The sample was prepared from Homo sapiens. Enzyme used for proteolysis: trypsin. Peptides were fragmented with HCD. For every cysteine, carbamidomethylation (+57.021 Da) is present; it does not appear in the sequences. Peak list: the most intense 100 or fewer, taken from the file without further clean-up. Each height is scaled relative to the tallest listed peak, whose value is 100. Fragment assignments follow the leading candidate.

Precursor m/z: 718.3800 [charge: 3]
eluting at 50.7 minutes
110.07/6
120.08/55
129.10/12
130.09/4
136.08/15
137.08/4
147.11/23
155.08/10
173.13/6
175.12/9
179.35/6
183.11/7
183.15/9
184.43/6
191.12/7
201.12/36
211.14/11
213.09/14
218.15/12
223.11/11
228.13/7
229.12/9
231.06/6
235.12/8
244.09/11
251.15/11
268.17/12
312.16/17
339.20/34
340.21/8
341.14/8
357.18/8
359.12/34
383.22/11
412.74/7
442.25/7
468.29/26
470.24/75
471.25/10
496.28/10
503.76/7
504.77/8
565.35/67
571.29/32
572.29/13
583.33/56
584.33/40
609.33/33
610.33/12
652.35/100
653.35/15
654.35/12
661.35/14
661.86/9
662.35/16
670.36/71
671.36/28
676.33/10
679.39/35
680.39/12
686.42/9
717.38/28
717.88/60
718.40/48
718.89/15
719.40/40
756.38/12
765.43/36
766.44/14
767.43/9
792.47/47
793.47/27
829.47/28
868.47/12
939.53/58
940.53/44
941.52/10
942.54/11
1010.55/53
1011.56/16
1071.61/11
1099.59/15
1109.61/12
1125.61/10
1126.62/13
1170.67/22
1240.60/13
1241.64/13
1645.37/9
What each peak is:
147.11 → y1 +K
218.15 → y2 +A
468.29 → y4 +HL
565.35 → y5 +P
679.39 → y6 +N
792.47 → y7 +I
939.53 → y8 +F
1125.61 → y10 +DA
129.10 → y1-H2O
130.09 → y1-NH3
201.12 → y2-NH3
676.33 → y12-NH3 2+
359.12 → internal QDD
110.07 → immonium H
120.08 → immonium F
680.39 → y6 isotope
793.47 → y7 isotope
1126.62 → y10 isotope
Peptide call: [+42.0106]-LGQMLSIQDDAFINPHLAK, 90%
Elemental formula: C96H153N25O29S | Monoisotopic mass: 2152.0987 Da | From protein: Atypical kinase COQ8A, mitochondrial (COQ8A, Q8NI60) | Residues: 277-295 | Taxon: Homo sapiens | Residues the ladder does not order: L1-D9, D10-A11, H16-L17